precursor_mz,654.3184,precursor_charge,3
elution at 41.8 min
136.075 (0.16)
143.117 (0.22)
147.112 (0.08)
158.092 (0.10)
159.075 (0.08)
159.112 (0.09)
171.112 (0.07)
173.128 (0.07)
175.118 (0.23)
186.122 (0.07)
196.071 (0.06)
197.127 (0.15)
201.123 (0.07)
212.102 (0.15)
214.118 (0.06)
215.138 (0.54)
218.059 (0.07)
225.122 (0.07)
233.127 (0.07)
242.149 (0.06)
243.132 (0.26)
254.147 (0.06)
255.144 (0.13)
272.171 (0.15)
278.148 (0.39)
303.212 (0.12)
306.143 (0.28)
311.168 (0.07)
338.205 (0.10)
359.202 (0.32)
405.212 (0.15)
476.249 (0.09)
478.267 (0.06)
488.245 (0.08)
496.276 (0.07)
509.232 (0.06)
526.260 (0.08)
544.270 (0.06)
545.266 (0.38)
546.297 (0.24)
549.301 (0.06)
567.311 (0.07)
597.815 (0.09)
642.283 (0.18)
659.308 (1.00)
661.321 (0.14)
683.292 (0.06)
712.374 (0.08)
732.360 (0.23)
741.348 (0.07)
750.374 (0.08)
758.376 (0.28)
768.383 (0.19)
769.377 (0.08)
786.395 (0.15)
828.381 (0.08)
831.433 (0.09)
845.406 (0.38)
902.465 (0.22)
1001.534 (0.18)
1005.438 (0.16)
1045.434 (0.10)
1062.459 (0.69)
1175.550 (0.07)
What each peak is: y1 +R = 175.12, y2 +P = 272.17, y3 +S = 359.20, y4 +E = 488.25, y5 +G = 545.27, y6 +N = 659.31, y7 +V = 758.38, y8 +S = 845.41, y9 +C[+57.0215] = 1005.44, y10 +G = 1062.46, y11 +I = 1175.55, b2 +EI = 243.13, b8 = 786.40, y1-NH3 = 158.09, y2-NH3 = 255.14, y6-NH3 = 642.28, y7-NH3 = 741.35, y8-NH3 = 828.38, y10-NH3 = 1045.43, b2-H2O = 225.12, b3-H2O = 338.21, b5-H2O = 496.28, b6-H2O = 567.31, b8-H2O = 768.38, b8-NH3 = 769.38, a2 = 215.14, int. LG-CO = 143.12, int. GT = 159.08, int. LG = 171.11, int. SI-CO = 173.13, int. VN-CO = 186.12, int. SI = 201.12, int. VN = 214.12, int. GC[+57.0215] = 218.06
Best candidate: EILGTANSIGC[+57.0215]SVNGESPR
Assignment confidence: 0.99
Formula: C79H133N25O31S | Protein: 60S ribosomal protein L12 (PTTT1_LOCUS18237, A0A8J9TB18) | Protein positions: 130-148 | Taxon: Phaeodactylum tricornutum | Neutral mass: 1959.933 Da

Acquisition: The sample comes from Phaeodactylum tricornutum. The sample: material: cells. Digestion of the proteins employed trypsin. The mass spectrometer was Q Exactive Plus.